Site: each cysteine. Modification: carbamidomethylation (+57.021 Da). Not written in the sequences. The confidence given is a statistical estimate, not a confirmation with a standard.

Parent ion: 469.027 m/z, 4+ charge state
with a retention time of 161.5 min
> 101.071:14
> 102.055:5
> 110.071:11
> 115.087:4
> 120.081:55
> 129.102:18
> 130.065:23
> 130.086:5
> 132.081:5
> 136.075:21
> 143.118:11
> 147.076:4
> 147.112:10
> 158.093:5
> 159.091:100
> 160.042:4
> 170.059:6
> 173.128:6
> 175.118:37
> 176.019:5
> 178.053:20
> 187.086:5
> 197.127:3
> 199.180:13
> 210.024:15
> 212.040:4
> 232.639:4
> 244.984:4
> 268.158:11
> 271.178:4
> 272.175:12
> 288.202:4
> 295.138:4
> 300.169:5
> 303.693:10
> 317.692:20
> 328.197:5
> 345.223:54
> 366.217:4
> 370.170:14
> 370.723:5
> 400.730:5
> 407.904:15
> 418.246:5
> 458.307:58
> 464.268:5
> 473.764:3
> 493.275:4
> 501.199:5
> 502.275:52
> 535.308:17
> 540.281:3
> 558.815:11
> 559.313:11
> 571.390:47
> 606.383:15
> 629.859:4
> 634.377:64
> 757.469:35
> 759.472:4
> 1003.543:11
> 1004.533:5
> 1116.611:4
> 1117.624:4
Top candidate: GRLHAVPSQGLWLLGLR (high)
Mods: none | Formula: C86H141N27O20 | Monoisotopic mass: 1872.0846 Da | Matched intensity: 68% | Bonds covered: 12 of 16 | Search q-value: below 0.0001 | Precursor neutral mass: 1872.079 Da
Interpreted peaks:
101.071: immonium Q
110.071: immonium H
158.093: y1-NH3+
159.091: immonium W
175.118: y1+
197.127: int VP
232.639: b4++
268.158: b5++
271.178: y2-NH3+
272.175: int LW-CO
288.202: y2+
300.169: int LW
317.692: b6++
328.197: y3-NH3+
345.223: y3+
366.217: b7++
370.170: int PSQG
370.723: y6-NH3++
400.730: b8-H2O++
458.307: y4+
464.268: b4+
473.764: b9++
502.275: b10++
535.308: b5+
558.815: b11++
559.313: b11++ isotope
571.390: y5+
606.383: a6+
634.377: b6+
757.469: y6+
1003.543: b10+

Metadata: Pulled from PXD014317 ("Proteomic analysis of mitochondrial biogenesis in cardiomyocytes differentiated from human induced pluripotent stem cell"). Species listed for the study: Homo sapiens and Mus musculus. Sample conditions: material: heart; time: adult (90 days); extract: mitochondria-enriched protein extract. Protease: trypsin. The experiment used Q Exactive as its mass spectrometer.